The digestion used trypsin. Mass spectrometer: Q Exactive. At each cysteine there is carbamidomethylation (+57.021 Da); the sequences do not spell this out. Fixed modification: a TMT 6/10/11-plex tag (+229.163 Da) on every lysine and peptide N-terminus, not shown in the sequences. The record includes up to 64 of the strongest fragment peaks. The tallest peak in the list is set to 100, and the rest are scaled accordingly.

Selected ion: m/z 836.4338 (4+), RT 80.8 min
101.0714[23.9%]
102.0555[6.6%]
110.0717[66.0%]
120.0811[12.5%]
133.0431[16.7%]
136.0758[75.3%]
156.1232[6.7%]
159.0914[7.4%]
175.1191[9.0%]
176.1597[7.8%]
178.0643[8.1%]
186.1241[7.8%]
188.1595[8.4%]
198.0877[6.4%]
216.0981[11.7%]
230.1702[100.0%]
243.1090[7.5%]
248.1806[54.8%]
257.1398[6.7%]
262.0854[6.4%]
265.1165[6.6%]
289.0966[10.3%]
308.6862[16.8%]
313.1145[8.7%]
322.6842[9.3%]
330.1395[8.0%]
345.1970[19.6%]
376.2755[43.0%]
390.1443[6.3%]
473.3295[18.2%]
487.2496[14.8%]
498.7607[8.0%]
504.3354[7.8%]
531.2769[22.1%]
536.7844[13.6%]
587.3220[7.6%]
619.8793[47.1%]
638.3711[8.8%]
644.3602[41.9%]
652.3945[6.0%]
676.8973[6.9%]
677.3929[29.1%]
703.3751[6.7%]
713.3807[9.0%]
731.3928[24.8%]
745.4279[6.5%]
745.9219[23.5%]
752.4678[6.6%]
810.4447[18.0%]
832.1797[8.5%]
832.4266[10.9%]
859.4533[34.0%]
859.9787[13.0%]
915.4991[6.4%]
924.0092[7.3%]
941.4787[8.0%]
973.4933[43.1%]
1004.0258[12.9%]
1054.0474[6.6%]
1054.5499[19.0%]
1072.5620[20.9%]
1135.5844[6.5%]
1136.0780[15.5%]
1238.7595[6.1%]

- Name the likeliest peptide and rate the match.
  DWLSQNVYTCQVEHN[Deamidated]KETFQK - confident

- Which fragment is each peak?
  376.2755 [y1]; 504.3354 [y2]; 1238.7595 [y6]; 619.8793 [y6++]; 677.3929 [y7++]; 745.9219 [y8++]; 810.4447 [y9++]; 859.9787 [y10++]; 924.0092 [y11++]; 1004.0258 [y12++]; 1054.5499 [y13++]; 1136.0780 [y14++]; 345.1970 [b1]; 531.2769 [b2]; 644.3602 [b3]; 731.3928 [b4]; 859.4533 [b5]; 973.4933 [b6]; 1072.5620 [b7]; 915.4991 [y11-NH3++]; 713.3807 [b4-H2O]; 832.1797 [precursor-NH3++++]; 198.0877 [internal SQ-H2O]; 216.0981 [internal SQ]; 243.1090 [internal QN]; 262.0854 [internal TC]; 265.1165 [internal YT]; 289.0966 [internal CQ]; 330.1395 [internal SQN]; 390.1443 [internal TCQ]; 101.0714 [immonium Q]; 102.0555 [immonium E]; 110.0717 [immonium H]; 120.0811 [immonium F]; 133.0431 [immonium C(cam)]; 136.0758 [immonium Y]; 159.0914 [immonium W]; 230.1702 [tag ion]; 832.4266 [precursor-NH3++++ M+1]

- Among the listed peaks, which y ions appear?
  y1, y2, y6, y7, y8, y9, y10, y11, y12, y13 and y14.

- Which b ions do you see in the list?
  b1, b2, b3, b4, b5, b6 and b7.

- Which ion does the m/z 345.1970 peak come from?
  The annotation at m/z 345.1970 is b1, which stands for the first residue (D), charge 1+.